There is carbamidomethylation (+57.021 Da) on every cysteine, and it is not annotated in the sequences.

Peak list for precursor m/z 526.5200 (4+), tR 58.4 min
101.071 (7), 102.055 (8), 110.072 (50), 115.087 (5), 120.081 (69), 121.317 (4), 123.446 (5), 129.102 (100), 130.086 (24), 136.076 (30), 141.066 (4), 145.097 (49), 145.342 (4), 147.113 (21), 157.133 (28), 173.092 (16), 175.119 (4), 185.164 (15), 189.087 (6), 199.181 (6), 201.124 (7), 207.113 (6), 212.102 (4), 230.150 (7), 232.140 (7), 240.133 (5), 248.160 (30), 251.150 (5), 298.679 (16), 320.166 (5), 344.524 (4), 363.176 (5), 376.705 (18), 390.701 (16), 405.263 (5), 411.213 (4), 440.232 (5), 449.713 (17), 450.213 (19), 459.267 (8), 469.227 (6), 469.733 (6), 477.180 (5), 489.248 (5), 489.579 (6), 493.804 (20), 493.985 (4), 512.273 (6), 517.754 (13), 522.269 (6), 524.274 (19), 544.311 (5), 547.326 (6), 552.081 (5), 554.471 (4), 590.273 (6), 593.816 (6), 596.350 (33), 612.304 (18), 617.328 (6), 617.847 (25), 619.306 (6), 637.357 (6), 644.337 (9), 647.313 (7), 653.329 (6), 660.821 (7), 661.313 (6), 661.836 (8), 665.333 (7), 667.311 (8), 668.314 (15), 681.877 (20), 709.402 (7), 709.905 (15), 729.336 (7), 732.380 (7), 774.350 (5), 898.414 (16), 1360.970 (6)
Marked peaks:
mz,ion
129.10,y1-H2O
120.08,F immonium
110.07,H immonium
145.10,a2
136.08,Y immonium
248.16,y2
130.09,y1-NH3
147.11,y1
524.27,y4
612.30,y10++
173.09,b2
390.70,b7++
668.31,b6 13C
517.75,y8-NH3++
667.31,b6
661.84,y11++
102.06,E immonium
230.15,y2-H2O
489.58,b13+++ 13C
637.36,y5
653.33,y11-NH3++
440.23,b8++
489.25,b13+++
Proposed peptide: TANKDHLVTAYNHLFETK via the M+1 peak
Estimated confidence: 0.55
Competing matches: TAN(+0.98)KDHLVTAYNHLFETK (prob. 0.25)
The extra dalton could be deamidation or an isotope peak.
Protein: Peptidyl-prolyl cis-trans isomerase FKBP3 (FKBP3, Q00688)
Protein positions: 53-70
Species: Homo sapiens

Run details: Sample origin: Homo sapiens. Experimental condition: clinical group: acute myeloid leukemia; method: Q Exactive LC-MS/MS. Digestion enzyme: trypsin. The method of fragmentation was HCD.